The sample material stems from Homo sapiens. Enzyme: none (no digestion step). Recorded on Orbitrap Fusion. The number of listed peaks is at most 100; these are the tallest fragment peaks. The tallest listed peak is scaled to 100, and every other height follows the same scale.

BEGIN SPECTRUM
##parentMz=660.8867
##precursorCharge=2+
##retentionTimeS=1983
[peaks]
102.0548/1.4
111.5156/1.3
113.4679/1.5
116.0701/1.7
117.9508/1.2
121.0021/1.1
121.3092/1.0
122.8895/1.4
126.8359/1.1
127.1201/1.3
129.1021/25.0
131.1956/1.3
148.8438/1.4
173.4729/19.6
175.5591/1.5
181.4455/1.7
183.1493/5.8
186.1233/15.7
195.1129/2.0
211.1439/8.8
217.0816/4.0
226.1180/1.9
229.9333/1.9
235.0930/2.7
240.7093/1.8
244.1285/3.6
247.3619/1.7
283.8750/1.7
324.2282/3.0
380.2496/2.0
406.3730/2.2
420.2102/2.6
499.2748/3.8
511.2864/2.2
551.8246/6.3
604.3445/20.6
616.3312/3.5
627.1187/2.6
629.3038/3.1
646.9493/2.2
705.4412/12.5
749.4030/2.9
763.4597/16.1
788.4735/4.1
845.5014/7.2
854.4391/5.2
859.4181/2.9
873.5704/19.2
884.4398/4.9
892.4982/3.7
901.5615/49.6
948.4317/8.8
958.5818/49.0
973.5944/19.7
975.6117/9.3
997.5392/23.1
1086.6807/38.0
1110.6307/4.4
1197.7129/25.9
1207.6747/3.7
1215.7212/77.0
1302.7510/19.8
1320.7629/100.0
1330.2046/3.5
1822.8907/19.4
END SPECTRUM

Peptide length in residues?
13 residues long.

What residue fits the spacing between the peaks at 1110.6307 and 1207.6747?
Here the gap is 97.0440, a match for proline (P) with its residue mass of 97.0528.

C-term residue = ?
Serine, written S.

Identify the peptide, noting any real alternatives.
LPLPRGAPVGKES (confidence 99%)

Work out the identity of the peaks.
[(102.0548, "E immonium"), (183.1493, "a2"), (186.1233, "int(GK)"), (211.1439, "b2"), (217.0816, "y2-H2O"), (226.1180, "int(GAP)"), (235.0930, "y2"), (324.2282, "b3"), (420.2102, "y4"), (499.2748, "y10^2"), (511.2864, "int(PVGKE)"), (604.3445, "y12^2"), (616.3312, "y6"), (705.4412, "b7"), (873.5704, "a9"), (901.5615, "b9"), (958.5818, "b10"), (997.5392, "y10"), (1086.6807, "b11"), (1110.6307, "y11"), (1197.7129, "b12-H2O"), (1207.6747, "y12"), (1215.7212, "b12"), (1320.7629, "parent")]